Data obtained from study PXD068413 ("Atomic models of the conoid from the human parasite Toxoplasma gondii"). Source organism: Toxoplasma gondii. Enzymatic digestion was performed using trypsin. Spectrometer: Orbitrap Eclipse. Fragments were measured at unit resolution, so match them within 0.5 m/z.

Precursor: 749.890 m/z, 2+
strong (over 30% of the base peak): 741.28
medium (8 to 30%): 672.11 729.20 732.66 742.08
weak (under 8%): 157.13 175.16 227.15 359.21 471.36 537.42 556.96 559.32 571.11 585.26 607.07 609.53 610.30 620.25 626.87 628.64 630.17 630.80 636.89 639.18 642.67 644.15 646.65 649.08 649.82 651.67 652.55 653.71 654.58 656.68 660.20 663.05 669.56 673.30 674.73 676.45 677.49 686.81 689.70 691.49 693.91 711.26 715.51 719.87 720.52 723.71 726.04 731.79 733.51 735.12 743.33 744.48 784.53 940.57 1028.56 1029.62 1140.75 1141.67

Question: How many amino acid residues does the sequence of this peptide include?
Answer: 13 amino acid residues.

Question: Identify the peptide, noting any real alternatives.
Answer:
1) SRDAERPSEKPAR [99%]

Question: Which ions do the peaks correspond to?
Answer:
parent-H2O²⁺ 741.28
y11²⁺ 628.64
y4 471.36
b12²⁺ 663.05
b3 359.21
b5 559.32
b9 1028.56
y10 1140.75
y10 13C 1141.67
b9 13C 1029.62

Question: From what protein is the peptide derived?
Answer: Uncharacterized protein (TGME49_272000, S8GJ76), residues 247 to 259.

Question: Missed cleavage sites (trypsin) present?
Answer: Total missed: 1 (after R2).

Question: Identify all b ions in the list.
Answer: b3, b5, b9 and b12.

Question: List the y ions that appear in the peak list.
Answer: y4, y10 and y11.